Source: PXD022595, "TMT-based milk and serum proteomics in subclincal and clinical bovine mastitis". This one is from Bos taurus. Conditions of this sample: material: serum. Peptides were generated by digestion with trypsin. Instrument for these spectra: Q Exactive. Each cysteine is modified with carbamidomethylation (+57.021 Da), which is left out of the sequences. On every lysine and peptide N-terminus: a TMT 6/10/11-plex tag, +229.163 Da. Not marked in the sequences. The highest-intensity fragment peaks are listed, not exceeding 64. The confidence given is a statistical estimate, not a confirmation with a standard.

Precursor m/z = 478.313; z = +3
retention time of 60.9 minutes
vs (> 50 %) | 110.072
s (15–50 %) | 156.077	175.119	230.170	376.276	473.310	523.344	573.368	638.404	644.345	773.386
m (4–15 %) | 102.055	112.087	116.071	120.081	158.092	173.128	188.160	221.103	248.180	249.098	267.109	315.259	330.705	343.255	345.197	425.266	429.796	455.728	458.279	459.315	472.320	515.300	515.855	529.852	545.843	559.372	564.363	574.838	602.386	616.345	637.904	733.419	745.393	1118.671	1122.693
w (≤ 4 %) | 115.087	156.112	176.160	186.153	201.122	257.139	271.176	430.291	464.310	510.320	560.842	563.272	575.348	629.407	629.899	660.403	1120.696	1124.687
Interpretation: IKGTSLSIR
Confidence in the match: 99%
Formula: C58[13C]8H119N15[15N]2O17 | Theoretical neutral mass: 1431.9179 Da | Matched intensity: 31% | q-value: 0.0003 | Stretches of unproven order: G3-T4
Explained peaks: whole tag = 230.17 | y1 = 175.12 | b7++ = 573.37 | b5++ = 473.31 | b6++ = 529.85 | y1-NH3 = 158.09 | y8++ = 545.84 | b7-H2O++ = 564.36 | b1 = 343.26 | b4++ = 429.80 | y7 = 733.42 | a1 = 315.26 | imm. R-NH3 = 112.09 | y5 = 575.35 | y2-NH3 = 271.18 | b5-H2O++ = 464.31
Probable co-eluting peptide: DLGEEHFK (3+), giving y1 = 376.28 | b2 = 458.28 | b3 = 515.30 | y2 = 523.34 | b4 = 644.35 | y3 = 660.40 | b5 = 773.39